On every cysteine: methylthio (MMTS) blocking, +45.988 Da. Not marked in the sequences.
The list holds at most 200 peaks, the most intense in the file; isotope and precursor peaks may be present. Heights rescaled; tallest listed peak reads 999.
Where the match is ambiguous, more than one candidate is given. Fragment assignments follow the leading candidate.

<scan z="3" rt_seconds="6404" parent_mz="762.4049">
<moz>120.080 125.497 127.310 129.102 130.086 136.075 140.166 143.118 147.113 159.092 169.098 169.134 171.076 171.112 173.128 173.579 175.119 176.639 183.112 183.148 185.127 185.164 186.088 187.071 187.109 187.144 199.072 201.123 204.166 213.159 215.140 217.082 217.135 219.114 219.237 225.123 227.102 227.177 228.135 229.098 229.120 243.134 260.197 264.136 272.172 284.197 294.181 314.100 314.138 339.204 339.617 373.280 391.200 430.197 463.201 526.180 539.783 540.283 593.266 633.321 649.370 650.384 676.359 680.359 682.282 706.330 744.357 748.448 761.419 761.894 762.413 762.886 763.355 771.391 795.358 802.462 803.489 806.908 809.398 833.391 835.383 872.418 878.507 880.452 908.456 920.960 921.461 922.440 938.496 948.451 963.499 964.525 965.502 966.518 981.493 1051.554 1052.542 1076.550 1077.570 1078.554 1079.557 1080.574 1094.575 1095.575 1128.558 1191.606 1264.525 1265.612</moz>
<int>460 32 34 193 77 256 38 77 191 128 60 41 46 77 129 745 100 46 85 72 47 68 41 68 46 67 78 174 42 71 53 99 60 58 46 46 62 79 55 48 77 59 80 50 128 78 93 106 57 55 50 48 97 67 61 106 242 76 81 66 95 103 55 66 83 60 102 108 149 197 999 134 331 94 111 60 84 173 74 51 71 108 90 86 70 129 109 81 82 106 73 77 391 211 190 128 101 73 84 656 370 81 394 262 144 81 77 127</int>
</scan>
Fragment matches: y_1 +K 147.113; y_2 +L 260.197; y_3 +L 373.280; y_3++ 187.144; y_5 +NY 650.384; y_7 +DI 878.507; y_9 +ES 1094.575; b_2 +IG 171.112; b_3 +L 284.197; b_6 +LDH 649.370; b_7 +V 748.448; b_10 +TND 1078.554; b_10++ 539.783; y_1-H2O 129.102; y_1-NH3 130.086; y_9-H2O 1076.550; y_19-H2O++ 1077.570; b_15-H2O++ 809.398; b_17-NH3++ 948.451; a_2 143.118; internal INY 391.200; imm. Y 136.075; b_10++ isotope 540.283; b_10 isotope 1079.557; y_9 isotope 1095.575
Hits:
- IGLLDHVTNDIESDINYLLK (99%)
Elemental formula: C102H165N25O34; Matched intensity: 30%; Bonds covered: 11 of 19; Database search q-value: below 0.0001; Organism: Mus musculus; Observed mass: 2284.193 Da

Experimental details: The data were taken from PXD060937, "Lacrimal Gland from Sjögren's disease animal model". Species: Mus musculus. Peptides were generated by digestion with trypsin. Acquired on Orbitrap Fusion ETD with HCD.